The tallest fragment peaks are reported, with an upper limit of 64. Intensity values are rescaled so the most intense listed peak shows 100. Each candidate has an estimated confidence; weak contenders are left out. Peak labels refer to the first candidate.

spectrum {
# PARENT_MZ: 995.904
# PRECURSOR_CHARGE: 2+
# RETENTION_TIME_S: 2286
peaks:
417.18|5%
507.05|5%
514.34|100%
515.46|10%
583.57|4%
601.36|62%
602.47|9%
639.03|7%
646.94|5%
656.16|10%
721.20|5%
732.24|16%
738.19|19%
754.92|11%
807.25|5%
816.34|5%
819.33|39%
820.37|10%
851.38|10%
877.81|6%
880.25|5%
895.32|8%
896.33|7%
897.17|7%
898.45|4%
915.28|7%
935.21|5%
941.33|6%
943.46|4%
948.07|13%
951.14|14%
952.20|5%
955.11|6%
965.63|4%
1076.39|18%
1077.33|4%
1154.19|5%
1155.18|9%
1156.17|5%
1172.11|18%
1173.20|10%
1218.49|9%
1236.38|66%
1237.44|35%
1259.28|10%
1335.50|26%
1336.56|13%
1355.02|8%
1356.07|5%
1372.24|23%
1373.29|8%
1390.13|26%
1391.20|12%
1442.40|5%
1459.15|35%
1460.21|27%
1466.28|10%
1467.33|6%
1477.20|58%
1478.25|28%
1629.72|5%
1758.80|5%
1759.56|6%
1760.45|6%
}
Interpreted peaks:
| m/z | ion |
|---|---|
| 417.18 | y4+ |
| 507.05 | b4-H2O+ |
| 514.34 | y5+ |
| 515.46 | y5+ 13C |
| 601.36 | y6+ |
| 602.47 | y6+ 13C |
| 639.03 | b5-NH3+ |
| 656.16 | b5+ |
| 732.24 | y7+ |
| 738.19 | b6-NH3+ |
| 754.92 | b6+ |
| 819.33 | y8+ |
| 820.37 | y8+ 13C |
| 895.32 | y16++ |
| 897.17 | b7-H2O+ |
| 915.28 | b7+ |
| 948.07 | y9+ |
| 1076.39 | y11+ |
| 1077.33 | y11+ 13C |
| 1154.19 | b10-H2O+ |
| 1155.18 | b10-NH3+ |
| 1156.17 | b10-NH3+ 13C |
| 1172.11 | b10+ |
| 1173.20 | b10+ 13C |
| 1218.49 | y12-H2O+ |
| 1236.38 | y12+ |
| 1237.44 | y12+ 13C |
| 1259.28 | b11+ |
| 1335.50 | y13+ |
| 1336.56 | y13+ 13C |
| 1372.24 | b12-H2O+ |
| 1390.13 | b12+ |
| 1391.20 | b12+ 13C |
| 1466.28 | y14+ |
| 1467.33 | y14+ 13C |
| 1477.20 | b13+ |
| 1478.25 | b13+ 13C |
| 1629.72 | y15+ |
| 1759.56 | b16+ |
| 1760.45 | b16+ 13C |
Suggested sequence: SNC(+57.02)YMVC(+57.02)AGESMSPGQGR (99%)
Modified residues: carbamidomethylation on C3 and carbamidomethylation on C7
Molecular formula: C77H123N25O29S4
Calculated monoisotopic mass: 1989.7801 Da
Bond coverage: 13 of 17
Organism: Mus musculus
Observed mass: 1989.793 Da
Order taken from the database: S1-N2, A8-G9, G15-Q16, G17-R18

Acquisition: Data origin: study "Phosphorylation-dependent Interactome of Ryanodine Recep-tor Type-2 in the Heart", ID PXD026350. The sample was prepared from Mus musculus. The study maps proteins that bind the cardiac ryanodine receptor RyR2 in mouse ventricles and asks how phosphorylation at serine 2814 changes these interactions. Wild-type ventricular lysates were pulled down with anti-RyR2 antibody, IgG isotype control or beads only. Parallel anti-RyR2 pull-downs were done from wild-type, S2814A (non-phosphorylatable) and S2814D (phosphomimetic) knock-in mice. The enzyme used for digestion was trypsin. Mass spectrometer LTQ Orbitrap Discovery, fragmentation CID. The fragment scans are low resolution (about ±0.5 m/z).